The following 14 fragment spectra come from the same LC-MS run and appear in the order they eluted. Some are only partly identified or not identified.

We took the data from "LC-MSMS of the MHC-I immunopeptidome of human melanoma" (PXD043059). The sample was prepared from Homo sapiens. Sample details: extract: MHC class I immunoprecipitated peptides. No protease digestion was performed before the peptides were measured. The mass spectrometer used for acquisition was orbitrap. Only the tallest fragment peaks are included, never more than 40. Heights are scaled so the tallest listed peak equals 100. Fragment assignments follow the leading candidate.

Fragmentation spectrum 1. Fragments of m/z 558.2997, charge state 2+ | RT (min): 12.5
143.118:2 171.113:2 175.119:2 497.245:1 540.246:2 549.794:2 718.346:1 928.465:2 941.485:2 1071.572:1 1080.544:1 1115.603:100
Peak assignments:
y1 175.119
y6 718.346
b2 171.113
b9 941.485
y8-NH3 928.465
a2 143.118
p-NH3++ 549.794
Rank 1: AVARTAQNER
Reliability: fairly high, 90%
Next best: none found
Cleavages seen: 3 of 9

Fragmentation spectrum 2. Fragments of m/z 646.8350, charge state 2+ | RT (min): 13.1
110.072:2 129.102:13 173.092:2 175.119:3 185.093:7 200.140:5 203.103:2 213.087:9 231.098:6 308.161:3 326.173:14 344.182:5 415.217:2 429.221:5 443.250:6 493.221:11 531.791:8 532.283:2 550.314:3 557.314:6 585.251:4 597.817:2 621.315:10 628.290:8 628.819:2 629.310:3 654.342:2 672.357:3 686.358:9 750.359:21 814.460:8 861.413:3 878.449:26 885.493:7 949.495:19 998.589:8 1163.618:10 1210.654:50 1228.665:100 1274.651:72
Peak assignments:
y1 175.119
y4 493.221
y5 621.315
y6 750.359
y7 878.449
y8 949.495
y9++ 531.791
y10 1163.618
b2 231.098
b3 344.182
b4 415.217
b6 672.357
y4-CH4SO 429.221
y5-CH4SO 557.314
y6-CH4SO 686.358
y7-NH3 861.413
y8-CH4SO 885.493
b2-H2O 213.087
b3-H2O 326.173
b6-H2O 654.342
a2 203.103
Rank 1: ETLAKEKGM(+15.99)NR
Reliability: high, 99%
Next best: none found
Cleavages seen: 8 of 10

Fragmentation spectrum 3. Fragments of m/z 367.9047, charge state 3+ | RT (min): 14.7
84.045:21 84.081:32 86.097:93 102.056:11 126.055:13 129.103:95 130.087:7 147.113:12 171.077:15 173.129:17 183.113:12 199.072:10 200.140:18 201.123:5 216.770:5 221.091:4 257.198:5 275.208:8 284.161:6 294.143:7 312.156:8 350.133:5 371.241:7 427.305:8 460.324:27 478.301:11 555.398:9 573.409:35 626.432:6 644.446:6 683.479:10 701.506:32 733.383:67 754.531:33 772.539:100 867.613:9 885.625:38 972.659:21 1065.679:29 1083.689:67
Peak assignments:
y1 147.113
y2 275.208
y4 460.324
y5 573.409
y6 701.506
y7 772.539
y8 885.625
y9 972.659
b9++ 478.301
y1-H2O 129.103
y1-NH3 130.087
y2-H2O 257.198
b2-H2O 199.072
b3-H2O 312.156
a1 102.056
int(SI-CO) 173.129
int(SI-H2O) 183.113
int(AK) 200.140
int(SI) 201.123
int(KIGK) 427.305
immonium E-H2O 84.045
immonium K-NH3 84.081
immonium L/I 86.097
Rank 1: ESIAKIGKKK
Reliability: high, 99%
Next best: none found
Cleavages seen: 8 of 9

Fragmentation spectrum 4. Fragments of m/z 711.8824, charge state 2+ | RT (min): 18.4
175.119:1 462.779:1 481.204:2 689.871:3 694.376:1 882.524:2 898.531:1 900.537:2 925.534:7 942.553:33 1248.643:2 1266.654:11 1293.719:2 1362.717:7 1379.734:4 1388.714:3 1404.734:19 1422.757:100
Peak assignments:
y1 175.119
y8 942.553
y11 1293.719
b4 481.204
b11 1248.643
y8-NH3 925.534
y8-H2O++ 462.779
p 1422.757
Rank 1: EVHDPRRASVTR
Reliability: fairly high, 90%
Next best: none found
Cleavages seen: 3 of 11

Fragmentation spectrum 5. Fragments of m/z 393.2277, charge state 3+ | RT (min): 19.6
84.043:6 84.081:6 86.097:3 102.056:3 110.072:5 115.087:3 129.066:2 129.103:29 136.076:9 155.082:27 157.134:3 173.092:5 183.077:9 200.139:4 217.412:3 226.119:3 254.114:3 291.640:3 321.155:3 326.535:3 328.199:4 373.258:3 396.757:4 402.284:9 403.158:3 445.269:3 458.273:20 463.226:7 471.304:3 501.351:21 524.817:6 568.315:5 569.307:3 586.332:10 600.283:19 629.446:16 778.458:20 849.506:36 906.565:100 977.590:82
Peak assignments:
y3 402.284
y4 501.351
y5 629.446
y6++ 396.757
y9 977.590
y9+++ 326.535
y10++ 524.817
y1-H2O 129.103
y8-NH3++ 445.269
b2-H2O 183.077
b3-H2O 254.114
a1 102.056
a2 173.092
int(AG) 129.066
immonium E-H2O 84.043
immonium K-NH3 84.081
immonium Y 136.076
Rank 1: EAAGGYKVVRK
Reliability: high, 99%
Next best: none found
Cleavages seen: 6 of 10

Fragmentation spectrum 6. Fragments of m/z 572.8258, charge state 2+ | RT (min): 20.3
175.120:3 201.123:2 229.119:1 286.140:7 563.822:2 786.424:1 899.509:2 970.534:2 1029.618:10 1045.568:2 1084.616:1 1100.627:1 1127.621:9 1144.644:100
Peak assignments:
y1 175.120
y9 1029.618
b2 229.119
b9 970.534
y7-NH3 786.424
y8-NH3 899.509
a2 201.123
p-H2O++ 563.822
p 1144.644
Rank 1: DIITRKGGER
Reliability: fairly high, 90%
Next best: none found
Cleavages seen: 3 of 9

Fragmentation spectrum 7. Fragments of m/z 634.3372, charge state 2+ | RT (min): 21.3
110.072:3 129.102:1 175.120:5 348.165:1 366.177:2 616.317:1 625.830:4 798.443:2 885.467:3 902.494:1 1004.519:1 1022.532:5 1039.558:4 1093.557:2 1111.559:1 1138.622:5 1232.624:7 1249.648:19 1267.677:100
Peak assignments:
y1 175.120
y7 902.494
y8 1039.558
y9 1138.622
b3 366.177
b9 1093.557
y6-NH3 798.443
y7-NH3 885.467
y8-NH3 1022.532
b3-H2O 348.165
p-NH3++ 625.830
immonium H 110.072
Rank 1: EVHSSFIHRR
Reliability: fairly high, 90%
Next best: none found
Cleavages seen: 4 of 9

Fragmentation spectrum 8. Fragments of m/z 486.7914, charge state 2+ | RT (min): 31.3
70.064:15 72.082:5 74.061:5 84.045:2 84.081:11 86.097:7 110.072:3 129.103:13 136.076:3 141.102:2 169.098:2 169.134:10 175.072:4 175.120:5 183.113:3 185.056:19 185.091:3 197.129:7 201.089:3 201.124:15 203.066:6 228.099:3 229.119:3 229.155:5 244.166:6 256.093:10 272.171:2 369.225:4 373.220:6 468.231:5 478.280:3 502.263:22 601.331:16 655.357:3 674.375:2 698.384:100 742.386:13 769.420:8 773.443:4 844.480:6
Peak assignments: nothing assigned
Rank 1: unknown

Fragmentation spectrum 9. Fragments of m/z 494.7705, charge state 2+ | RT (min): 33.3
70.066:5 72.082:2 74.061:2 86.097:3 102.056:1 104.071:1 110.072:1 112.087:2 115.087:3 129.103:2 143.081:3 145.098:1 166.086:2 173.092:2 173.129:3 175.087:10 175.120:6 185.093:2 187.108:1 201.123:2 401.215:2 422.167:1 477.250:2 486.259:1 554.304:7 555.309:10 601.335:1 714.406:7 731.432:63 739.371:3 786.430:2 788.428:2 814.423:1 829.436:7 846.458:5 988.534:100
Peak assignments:
y1 175.120
y6 731.432
y7 846.458
b2 143.081
b8 814.423
y6-NH3 714.406
y7-NH3 829.436
a2 115.087
a8 786.430
p-NH3++ 486.259
p 988.534
immonium P 70.066
immonium V 72.082
immonium R-NH3 112.087
Rank 1: AADGPRVFR
Reliability: fairly high, 90%
Next best: none found
Cleavages seen: 3 of 8

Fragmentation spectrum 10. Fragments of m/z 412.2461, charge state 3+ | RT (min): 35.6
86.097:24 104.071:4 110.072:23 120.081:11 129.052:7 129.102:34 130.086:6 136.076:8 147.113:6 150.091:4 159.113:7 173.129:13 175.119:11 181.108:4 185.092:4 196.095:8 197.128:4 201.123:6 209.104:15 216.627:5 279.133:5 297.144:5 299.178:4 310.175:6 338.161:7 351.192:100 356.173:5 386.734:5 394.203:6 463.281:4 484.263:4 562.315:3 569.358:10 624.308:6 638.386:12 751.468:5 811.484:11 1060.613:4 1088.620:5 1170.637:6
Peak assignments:
y1 147.113
y2 310.175
y5 638.386
y6 751.468
b2 209.104
b3 356.173
b4 484.263
b5++ 299.178
b8++ 463.281
b9 1088.620
y1-H2O 129.102
y1-NH3 130.086
b3-H2O 338.161
a2 181.108
immonium L/I 86.097
immonium H 110.072
immonium F 120.081
immonium Y 136.076
Rank 1: HAFKISKIYK
Reliability: fairly high, 90%
Next best: none found
Cleavages seen: 6 of 9

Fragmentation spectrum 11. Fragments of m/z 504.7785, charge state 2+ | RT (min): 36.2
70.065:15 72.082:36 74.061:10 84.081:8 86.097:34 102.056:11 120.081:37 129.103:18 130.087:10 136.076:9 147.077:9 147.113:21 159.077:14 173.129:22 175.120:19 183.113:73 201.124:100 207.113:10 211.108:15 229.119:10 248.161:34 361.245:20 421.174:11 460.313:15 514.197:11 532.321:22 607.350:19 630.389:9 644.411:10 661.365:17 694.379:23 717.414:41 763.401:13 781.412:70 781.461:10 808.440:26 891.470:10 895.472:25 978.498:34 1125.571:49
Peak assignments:
y1 175.120
y5 532.321
y6 661.365
y7 808.440
y8 895.472
b2 201.124
b2-H2O 183.113
a2 173.129
int(SFEG) 421.174
immonium T 74.061
immonium K-NH3 84.081
immonium L/I 86.097
immonium E 102.056
immonium F 120.081
Rank 1: LSFEGATKR
Reliability: high, 99%
Next best: none found
Cleavages seen: 5 of 8

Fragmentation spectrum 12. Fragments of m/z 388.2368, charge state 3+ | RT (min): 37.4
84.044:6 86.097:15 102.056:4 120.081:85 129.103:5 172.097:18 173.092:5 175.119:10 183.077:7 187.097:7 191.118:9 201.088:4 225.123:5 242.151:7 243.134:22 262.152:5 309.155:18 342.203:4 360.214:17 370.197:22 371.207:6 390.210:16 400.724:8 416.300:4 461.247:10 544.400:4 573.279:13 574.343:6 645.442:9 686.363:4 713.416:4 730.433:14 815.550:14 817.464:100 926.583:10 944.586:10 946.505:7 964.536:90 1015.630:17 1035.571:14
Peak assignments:
y1 175.119
y3 416.300
y4 544.400
y5 645.442
y7 815.550
y8 944.586
y9 1015.630
y8-H2O 926.583
a2 191.118
immonium E-H2O 84.044
immonium L/I 86.097
immonium E 102.056
immonium F 120.081
Rank 1: FAEGITKIKR
Reliability: high, 99%
Next best: none found
Cleavages seen: 7 of 9

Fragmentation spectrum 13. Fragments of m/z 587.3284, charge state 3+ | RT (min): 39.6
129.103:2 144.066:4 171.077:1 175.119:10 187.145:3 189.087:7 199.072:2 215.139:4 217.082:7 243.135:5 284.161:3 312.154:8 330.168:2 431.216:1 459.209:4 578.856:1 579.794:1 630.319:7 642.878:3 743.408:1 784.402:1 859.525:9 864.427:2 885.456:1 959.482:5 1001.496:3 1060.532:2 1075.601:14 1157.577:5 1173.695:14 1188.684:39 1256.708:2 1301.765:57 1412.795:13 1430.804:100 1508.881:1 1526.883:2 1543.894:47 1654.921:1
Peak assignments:
y1 175.119
y7 859.525
y9 1075.601
y10 1188.684
y11 1301.765
y12 1430.804
y13 1543.894
b2 217.082
b3 330.168
b4 459.209
y11-NH3++ 642.878
y12-H2O 1412.795
b2-H2O 199.072
b3-H2O 312.154
a2 189.087
a4 431.216
int(TI-CO) 187.145
int(TI) 215.139
int(IE) 243.135
Rank 1: DTIEIITDRQSGKKR
Reliability: high, 99%
Next best: none found
Cleavages seen: 7 of 14

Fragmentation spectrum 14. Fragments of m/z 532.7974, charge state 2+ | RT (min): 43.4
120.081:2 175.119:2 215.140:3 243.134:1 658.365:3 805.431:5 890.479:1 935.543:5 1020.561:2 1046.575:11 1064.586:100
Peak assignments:
y1 175.119
y8 935.543
b2 243.134
b8 890.479
y6-NH3 658.365
y7-NH3 805.431
a2 215.140
p 1064.586
immonium F 120.081
Rank 1: ELFGRVTSR
Reliability: fairly high, 90%
Next best: none found
Cleavages seen: 3 of 8